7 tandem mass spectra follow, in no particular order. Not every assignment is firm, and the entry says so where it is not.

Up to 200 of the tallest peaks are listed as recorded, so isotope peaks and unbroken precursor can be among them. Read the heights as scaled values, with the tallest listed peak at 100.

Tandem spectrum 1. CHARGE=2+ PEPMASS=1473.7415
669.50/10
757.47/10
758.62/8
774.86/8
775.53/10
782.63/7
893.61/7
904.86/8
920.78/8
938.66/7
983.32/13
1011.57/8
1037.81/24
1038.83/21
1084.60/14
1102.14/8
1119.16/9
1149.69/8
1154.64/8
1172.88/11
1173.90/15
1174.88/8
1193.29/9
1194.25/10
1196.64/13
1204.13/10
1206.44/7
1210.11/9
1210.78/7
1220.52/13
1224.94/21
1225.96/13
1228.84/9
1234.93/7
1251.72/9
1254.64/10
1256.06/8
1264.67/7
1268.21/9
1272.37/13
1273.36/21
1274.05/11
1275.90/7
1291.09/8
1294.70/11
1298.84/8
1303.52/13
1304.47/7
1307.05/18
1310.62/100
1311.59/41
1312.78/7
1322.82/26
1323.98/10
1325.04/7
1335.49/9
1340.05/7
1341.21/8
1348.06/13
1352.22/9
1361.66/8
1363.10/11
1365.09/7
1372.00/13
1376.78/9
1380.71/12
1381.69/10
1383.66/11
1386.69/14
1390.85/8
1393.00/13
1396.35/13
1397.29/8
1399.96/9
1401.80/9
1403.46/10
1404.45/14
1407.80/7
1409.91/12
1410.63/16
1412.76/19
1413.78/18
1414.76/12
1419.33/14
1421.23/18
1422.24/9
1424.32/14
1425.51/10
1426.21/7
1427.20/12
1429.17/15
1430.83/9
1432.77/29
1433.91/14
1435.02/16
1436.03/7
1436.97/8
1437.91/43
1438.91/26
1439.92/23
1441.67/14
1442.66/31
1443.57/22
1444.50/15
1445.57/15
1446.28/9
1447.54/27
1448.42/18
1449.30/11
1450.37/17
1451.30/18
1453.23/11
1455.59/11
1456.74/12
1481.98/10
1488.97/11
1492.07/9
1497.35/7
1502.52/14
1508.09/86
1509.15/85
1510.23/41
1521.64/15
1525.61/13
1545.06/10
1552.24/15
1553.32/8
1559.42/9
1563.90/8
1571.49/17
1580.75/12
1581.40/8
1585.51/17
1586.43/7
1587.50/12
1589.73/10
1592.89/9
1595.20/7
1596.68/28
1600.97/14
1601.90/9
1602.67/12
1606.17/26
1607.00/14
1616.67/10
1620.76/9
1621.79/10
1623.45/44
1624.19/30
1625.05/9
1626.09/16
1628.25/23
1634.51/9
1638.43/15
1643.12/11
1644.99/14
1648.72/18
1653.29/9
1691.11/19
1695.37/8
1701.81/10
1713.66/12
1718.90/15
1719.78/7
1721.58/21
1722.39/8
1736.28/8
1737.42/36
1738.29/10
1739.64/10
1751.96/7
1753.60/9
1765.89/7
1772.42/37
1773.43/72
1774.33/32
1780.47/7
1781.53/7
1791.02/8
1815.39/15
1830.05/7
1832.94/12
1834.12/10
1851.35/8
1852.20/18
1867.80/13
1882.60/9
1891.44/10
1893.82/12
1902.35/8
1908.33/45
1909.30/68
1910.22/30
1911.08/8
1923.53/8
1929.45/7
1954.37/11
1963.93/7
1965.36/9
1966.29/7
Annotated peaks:
669.50: y5
782.63: y6 +I
1224.94: y10
1508.09: y13 +PSV
1736.28: y15 +LD
1908.33: y17 +GD
775.53: b8
938.66: b9 +Y
1037.81: b10 +V
1322.82: b13 +GDL
1437.91: b14 +D
893.61: y7-NH3
920.78: b9-H2O
1225.96: y10 isotope
1438.91: b14 isotope
1509.15: y13 isotope
Best candidate: SPFASTALYVGDLDPSVNEAQIFDIFK isolated at M+2
ID confidence: outside chance

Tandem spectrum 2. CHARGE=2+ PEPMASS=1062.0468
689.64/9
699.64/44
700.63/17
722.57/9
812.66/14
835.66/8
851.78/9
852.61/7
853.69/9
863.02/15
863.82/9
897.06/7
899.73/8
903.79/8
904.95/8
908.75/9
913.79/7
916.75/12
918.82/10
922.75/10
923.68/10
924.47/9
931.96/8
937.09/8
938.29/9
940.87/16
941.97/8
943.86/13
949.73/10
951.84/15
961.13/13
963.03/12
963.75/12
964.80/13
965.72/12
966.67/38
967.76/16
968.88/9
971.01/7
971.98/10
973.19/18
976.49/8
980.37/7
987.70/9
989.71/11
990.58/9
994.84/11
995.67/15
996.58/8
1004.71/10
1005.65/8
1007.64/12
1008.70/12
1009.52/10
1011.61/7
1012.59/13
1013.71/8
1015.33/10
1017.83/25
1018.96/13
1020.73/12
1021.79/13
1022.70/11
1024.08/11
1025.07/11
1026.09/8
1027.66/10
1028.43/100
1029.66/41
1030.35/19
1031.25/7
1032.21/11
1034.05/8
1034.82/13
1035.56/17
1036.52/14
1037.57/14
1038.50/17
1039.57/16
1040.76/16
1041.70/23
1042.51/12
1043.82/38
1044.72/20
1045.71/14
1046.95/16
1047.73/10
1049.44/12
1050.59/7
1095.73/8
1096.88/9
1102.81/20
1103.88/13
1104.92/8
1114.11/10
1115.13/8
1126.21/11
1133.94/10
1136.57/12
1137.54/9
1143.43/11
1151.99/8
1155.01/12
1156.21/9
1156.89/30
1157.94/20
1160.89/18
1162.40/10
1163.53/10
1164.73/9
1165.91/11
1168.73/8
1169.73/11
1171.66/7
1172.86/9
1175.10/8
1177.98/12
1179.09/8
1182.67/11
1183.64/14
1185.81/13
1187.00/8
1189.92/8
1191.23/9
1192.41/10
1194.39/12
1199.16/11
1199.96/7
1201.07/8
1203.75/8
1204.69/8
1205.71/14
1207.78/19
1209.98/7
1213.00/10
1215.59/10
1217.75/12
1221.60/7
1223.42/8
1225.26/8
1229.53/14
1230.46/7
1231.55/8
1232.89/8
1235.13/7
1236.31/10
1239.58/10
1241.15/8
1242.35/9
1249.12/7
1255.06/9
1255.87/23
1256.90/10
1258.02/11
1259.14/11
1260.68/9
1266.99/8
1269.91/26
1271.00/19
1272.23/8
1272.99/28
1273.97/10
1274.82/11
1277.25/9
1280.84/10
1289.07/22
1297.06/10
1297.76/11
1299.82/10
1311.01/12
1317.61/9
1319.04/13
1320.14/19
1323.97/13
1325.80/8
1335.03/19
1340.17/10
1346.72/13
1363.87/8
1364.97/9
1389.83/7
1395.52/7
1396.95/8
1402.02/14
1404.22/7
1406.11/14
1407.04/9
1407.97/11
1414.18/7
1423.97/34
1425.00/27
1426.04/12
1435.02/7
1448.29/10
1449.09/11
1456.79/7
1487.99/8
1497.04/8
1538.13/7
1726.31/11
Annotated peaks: nothing assigned
Best candidate: no peptide assigned

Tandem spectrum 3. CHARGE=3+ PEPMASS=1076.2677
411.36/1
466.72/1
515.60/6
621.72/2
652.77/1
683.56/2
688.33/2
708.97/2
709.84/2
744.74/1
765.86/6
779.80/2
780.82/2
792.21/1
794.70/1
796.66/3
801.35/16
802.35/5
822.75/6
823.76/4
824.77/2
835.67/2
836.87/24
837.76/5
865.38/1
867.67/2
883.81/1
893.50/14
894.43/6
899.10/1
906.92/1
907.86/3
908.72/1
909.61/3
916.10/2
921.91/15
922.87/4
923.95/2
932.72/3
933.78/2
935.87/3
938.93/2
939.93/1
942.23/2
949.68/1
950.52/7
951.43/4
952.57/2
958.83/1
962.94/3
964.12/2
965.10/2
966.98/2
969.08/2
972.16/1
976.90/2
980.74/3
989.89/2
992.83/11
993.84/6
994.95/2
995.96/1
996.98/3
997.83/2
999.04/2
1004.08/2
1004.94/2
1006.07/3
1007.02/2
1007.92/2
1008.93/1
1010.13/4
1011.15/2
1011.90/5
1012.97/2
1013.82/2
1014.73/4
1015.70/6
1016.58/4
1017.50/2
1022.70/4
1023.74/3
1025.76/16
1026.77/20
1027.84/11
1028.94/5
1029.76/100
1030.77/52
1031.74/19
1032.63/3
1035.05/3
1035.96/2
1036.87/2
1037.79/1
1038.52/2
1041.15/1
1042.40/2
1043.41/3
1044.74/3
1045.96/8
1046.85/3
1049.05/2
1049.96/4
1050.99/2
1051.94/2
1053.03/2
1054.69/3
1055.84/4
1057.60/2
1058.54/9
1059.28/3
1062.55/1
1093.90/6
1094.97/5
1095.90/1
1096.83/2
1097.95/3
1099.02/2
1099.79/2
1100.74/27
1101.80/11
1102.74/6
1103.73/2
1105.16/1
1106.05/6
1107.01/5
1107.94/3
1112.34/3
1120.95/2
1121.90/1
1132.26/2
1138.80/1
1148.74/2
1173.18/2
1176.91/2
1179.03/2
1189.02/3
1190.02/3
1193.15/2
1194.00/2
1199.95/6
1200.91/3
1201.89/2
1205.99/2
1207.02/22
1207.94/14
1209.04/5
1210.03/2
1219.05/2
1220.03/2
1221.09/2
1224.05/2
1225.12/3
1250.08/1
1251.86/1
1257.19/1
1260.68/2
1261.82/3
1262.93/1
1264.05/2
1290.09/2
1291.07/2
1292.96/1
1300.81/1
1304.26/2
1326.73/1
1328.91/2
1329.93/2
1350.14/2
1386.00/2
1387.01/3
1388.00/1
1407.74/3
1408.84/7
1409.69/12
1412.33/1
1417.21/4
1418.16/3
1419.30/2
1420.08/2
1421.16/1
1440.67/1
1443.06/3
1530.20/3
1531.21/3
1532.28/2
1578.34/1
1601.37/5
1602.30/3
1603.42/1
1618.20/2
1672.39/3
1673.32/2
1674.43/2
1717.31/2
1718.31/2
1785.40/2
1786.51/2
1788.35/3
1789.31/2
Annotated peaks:
932.72: y8
1029.76: y9 +P
1100.74: y10 +A
1199.95: y11 +V
1328.91: y12 +E
1386.00: y13 +G
1443.06: y14 +G
621.72: b6
779.80: b8 +SA
907.86: b9 +Q
1022.70: b10 +D
1093.90: b11 +A
1207.02: b12 +L
1530.20: b15 +PIL
801.35: b16++ +A
836.87: b17++ +A
893.50: b18++ +L
921.91: b19++ +G
908.72: b9 isotope
1023.74: b10 isotope
1030.77: y9 isotope
1094.97: b11 isotope
1101.80: y10 isotope
1200.91: y11 isotope
1207.94: b12 isotope
1329.93: y12 isotope
1531.21: b15 isotope
Best candidate: ILALPISAQDALPILAALGGEVAPPDW[+3.9949]QGGLR
ID confidence: favoured

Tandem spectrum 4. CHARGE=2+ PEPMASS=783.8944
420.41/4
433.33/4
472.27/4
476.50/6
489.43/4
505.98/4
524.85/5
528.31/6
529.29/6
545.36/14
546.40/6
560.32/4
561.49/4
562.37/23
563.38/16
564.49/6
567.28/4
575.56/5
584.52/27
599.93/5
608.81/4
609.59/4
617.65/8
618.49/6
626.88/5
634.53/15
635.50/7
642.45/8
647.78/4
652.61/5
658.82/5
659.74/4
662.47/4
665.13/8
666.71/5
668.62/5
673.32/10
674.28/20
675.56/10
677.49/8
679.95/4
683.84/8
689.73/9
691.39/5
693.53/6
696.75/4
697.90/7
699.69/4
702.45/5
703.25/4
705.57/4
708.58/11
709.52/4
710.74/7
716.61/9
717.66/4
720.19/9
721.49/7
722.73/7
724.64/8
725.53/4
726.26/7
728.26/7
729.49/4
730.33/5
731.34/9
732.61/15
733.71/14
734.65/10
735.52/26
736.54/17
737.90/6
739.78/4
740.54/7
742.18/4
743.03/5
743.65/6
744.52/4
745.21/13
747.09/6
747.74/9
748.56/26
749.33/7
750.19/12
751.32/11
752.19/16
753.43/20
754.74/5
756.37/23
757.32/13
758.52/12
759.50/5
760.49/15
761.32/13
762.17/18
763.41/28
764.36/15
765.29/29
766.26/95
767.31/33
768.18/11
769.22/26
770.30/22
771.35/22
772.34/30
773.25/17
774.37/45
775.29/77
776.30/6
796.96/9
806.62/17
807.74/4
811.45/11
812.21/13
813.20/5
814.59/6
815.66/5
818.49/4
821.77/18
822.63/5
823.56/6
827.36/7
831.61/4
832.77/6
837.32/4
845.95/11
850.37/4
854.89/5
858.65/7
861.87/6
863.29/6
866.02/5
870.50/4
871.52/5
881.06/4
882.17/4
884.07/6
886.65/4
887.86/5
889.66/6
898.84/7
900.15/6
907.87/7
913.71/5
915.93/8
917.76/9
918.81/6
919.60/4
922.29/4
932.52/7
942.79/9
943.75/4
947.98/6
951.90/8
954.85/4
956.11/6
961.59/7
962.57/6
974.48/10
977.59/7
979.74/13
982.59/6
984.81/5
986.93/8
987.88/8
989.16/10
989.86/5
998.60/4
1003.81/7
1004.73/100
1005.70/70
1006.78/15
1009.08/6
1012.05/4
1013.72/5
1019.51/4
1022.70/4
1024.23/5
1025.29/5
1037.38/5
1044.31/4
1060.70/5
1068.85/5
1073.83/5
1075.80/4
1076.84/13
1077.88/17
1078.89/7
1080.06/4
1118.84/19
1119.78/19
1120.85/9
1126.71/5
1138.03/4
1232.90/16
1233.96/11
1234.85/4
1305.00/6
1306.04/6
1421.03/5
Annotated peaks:
476.50: y4
634.53: y6 +AS
735.52: y7 +T
806.62: y8 +A
1004.73: y10 +PT
1118.84: y11 +N
1232.90: y12 +N
562.37: b5
760.49: b7 +PT
831.61: b8 +A
932.52: b9 +T
889.66: y9-H2O
545.36: b5-NH3
642.45: b6-NH3
420.41: a4
774.37: precursor-H2O++
635.50: y6 isotope
807.74: y8 isotope
1005.70: y10 isotope
1233.96: y12 isotope
Best candidate: GYLNNPTATASTIDK isolated at M+1
ID confidence: secure
Molecular formula: C67H108N18O25; Calculated mass: 1564.7733 Da; Bond coverage: 7 of 14

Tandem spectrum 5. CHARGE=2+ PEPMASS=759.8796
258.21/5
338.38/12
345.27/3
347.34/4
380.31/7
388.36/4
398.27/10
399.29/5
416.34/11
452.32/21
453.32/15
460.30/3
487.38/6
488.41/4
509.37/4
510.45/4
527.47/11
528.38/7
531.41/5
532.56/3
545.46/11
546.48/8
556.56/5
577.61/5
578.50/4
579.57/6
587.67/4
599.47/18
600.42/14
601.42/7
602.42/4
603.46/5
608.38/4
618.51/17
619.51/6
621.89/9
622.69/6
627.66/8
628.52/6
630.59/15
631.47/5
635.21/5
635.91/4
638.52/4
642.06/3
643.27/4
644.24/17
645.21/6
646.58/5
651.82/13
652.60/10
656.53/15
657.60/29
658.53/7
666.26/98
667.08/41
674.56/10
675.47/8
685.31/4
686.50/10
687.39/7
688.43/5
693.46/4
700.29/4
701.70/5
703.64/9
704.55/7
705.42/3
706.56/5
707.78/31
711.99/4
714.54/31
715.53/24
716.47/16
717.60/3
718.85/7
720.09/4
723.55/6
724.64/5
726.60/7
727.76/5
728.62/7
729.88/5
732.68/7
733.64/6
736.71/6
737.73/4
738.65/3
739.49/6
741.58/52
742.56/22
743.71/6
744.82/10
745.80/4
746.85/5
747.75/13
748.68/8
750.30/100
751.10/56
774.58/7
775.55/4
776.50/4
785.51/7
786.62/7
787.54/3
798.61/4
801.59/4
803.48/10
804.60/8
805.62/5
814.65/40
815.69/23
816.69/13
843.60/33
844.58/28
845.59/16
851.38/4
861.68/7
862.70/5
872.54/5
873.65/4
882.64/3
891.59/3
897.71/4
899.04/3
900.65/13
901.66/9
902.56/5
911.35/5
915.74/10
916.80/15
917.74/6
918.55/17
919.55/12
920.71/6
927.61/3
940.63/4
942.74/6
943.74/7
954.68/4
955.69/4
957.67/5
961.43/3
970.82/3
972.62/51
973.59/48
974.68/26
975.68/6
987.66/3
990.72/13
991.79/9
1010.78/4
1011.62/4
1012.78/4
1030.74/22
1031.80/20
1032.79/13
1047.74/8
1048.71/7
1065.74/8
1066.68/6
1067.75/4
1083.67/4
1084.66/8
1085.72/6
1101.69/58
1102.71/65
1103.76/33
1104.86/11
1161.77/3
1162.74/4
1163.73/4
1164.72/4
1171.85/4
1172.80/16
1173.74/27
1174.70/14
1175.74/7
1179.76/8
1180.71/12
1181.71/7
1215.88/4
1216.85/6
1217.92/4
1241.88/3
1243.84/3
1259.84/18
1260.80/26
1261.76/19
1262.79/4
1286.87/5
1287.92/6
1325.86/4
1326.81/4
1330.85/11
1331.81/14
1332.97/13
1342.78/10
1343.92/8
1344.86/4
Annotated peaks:
347.34: y3 +TAR
531.41: y5 +AL
646.58: y6 +D
814.65: y8 +PA
915.74: y9 +T
1030.74: y10 +D
1101.69: y11 +A
1286.87: y13 +AN
644.24: y13++
416.34: b4
487.38: b5 +A
703.64: b7 +DT
1342.78: b14
1084.66: y11-NH3
398.27: b4-H2O
686.50: b7-NH3
388.36: a4
750.30: precursor-H2O++
815.69: y8 isotope
1085.72: y11-NH3 isotope
1343.92: b14 isotope
Best candidate: VMANADTPADALTAR isolated at M+2
ID confidence: outside chance
Competing matches: VDEAIESGVPATMAK isolated at M+1 [outside chance]

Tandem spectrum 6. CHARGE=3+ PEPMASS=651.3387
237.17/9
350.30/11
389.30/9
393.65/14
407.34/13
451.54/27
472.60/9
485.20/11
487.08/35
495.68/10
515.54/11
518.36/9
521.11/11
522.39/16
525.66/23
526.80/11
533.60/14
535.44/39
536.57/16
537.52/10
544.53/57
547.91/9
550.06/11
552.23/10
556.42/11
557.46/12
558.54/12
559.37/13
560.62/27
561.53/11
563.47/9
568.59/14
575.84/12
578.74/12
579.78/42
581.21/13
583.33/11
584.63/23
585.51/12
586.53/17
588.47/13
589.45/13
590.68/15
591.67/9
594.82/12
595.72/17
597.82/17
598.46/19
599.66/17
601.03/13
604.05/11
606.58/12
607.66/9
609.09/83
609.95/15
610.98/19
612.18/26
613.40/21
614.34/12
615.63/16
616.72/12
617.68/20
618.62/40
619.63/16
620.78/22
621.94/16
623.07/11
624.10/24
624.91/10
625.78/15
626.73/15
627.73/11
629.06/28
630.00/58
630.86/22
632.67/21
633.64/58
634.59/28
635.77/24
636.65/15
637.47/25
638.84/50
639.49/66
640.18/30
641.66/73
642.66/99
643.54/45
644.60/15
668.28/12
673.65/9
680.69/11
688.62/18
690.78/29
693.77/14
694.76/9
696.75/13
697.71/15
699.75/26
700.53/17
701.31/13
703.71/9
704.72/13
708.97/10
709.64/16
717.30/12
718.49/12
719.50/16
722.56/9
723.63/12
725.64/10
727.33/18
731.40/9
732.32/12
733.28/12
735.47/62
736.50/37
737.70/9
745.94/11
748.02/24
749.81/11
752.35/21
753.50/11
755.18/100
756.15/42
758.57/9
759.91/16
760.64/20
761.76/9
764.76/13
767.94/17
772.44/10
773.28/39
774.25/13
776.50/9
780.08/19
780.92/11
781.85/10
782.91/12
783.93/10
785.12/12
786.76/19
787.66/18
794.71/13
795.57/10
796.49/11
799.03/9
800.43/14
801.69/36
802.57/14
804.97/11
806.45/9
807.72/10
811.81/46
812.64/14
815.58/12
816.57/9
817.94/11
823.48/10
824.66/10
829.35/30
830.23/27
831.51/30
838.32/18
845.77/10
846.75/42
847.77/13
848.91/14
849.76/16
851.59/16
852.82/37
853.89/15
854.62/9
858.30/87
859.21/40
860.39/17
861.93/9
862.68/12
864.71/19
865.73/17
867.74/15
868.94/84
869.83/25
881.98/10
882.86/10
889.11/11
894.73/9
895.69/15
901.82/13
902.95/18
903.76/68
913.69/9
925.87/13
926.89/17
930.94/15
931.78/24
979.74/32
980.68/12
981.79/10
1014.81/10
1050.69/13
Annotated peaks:
407.34: y3 +M[+15.9949]IK
535.44: y4 +Q
735.47: y6 +SI
801.69: y14++
858.30: y15++ +I
237.17: b2 +VH
487.08: b9++
544.53: b10++ +D
609.09: b11++ +E
773.28: b14++ +SIQ
846.75: b15++ +M[+15.9949]
350.30: b3 or b6++
536.57: y4 isotope
736.50: y6 isotope
Best candidate: VHIVHLSDADESIQM[+15.9949]IK isolated at M+1
ID confidence: secure
Molecular formula: C84H139N23O28S; Calculated mass: 1949.9881 Da; Bond coverage: 8 of 16

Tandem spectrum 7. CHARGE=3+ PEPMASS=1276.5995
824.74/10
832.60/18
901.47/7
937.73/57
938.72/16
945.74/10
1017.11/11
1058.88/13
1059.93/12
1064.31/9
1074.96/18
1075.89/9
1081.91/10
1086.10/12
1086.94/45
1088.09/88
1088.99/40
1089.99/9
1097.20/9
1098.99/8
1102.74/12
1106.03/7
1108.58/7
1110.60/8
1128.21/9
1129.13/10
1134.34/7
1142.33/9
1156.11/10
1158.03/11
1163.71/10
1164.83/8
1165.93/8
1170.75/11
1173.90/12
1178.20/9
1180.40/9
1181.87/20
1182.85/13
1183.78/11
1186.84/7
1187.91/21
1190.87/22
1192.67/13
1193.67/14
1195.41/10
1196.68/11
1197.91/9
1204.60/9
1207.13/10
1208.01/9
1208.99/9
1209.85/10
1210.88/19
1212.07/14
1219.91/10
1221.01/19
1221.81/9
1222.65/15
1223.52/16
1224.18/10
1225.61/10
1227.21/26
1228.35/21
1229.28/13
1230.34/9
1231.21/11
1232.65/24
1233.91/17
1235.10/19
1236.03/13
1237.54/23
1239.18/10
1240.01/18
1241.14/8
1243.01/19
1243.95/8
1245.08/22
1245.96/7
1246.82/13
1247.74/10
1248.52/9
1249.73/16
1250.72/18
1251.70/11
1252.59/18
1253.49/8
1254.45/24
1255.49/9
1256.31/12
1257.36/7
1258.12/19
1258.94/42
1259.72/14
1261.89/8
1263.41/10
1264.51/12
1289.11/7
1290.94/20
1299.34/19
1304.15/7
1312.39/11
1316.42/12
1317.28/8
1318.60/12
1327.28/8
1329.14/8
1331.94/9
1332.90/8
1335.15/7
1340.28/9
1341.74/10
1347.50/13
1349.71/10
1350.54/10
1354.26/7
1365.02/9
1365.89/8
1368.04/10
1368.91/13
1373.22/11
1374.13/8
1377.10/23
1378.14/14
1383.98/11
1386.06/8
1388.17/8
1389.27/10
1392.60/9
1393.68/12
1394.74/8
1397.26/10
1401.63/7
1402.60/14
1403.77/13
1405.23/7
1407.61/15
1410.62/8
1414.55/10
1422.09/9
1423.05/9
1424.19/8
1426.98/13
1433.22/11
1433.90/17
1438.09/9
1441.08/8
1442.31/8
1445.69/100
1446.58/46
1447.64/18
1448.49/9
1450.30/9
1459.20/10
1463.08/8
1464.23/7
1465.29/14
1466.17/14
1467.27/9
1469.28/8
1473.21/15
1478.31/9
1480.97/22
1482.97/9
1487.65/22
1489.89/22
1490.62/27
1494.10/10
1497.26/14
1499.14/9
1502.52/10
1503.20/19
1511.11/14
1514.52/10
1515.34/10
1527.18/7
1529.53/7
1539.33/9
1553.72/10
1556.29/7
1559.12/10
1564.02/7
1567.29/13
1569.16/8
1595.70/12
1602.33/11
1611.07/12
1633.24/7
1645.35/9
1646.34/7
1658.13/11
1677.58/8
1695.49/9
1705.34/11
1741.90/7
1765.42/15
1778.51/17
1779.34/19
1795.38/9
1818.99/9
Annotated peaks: nothing assigned
Best candidate: unknown

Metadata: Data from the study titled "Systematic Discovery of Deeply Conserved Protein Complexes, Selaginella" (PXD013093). Species: Selaginella moellendorffii. Digest: trypsin. The mass spectrometer used for acquisition was Orbitrap Fusion Lumos. Fragment tolerance: 0.5 m/z.